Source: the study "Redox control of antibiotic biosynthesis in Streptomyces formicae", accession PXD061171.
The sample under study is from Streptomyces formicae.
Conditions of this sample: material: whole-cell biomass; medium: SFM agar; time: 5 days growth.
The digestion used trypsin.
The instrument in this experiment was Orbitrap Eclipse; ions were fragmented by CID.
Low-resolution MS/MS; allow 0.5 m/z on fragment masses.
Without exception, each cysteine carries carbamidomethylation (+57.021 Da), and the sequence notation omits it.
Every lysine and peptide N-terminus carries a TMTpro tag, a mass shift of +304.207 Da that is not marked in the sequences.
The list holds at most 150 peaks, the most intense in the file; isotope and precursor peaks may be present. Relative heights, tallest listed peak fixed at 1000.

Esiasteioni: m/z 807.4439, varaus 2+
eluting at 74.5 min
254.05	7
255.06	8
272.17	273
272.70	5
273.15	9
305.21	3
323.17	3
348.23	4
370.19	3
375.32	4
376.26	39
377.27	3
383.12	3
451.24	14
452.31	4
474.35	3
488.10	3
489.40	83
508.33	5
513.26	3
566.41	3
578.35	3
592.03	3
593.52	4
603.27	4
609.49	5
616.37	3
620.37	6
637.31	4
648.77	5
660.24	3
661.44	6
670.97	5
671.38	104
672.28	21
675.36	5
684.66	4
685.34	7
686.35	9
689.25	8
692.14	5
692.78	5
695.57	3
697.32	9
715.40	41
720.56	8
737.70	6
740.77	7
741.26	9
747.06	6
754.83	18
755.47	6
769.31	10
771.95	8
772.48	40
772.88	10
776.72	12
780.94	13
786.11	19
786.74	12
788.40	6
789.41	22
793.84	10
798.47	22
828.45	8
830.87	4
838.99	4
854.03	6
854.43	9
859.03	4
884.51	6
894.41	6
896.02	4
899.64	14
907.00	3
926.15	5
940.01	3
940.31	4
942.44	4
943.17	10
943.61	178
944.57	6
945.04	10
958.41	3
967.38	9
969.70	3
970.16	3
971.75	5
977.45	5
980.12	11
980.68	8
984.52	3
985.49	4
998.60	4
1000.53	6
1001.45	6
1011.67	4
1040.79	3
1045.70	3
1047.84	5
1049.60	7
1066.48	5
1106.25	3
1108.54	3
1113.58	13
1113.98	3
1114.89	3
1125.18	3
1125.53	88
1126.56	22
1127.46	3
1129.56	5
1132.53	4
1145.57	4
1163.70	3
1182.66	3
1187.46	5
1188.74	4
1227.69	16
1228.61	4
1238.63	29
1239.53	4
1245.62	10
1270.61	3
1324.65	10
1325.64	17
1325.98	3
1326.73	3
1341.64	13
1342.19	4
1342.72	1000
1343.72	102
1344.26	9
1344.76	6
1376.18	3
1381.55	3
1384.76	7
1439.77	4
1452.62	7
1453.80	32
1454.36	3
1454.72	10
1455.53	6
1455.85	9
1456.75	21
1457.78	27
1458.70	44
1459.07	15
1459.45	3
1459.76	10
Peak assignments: 272.17 (y2); 671.38 (y6); 1125.53 (y10); 1238.63 (y11); 376.26 (b1); 489.40 (b2); 715.40 (b4); 943.61 (b6); 1342.72 (b10); 798.47 (precursor-H2O^2); 377.27 (b1 iso1); 672.28 (y6 iso1); 944.57 (b6 iso1); 1126.56 (y10 iso1); 1239.53 (y11 iso1); 1343.72 (b10 iso1)
Potential peptides:
1. ALPELDGLNDPR - confident
Chemical formula: C64[13C]7H117N17[15N]2O23
Theoretical neutral mass: 1612.8745 Da
Error: -0.8 ppm
Bonds covered: 5 of 11
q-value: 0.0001
Protein: Dimethylglycine oxidase (KY5_1140, A0A291Q3R3)
Organism: Streptomyces formicae
Precursor neutral mass: 1612.873 Da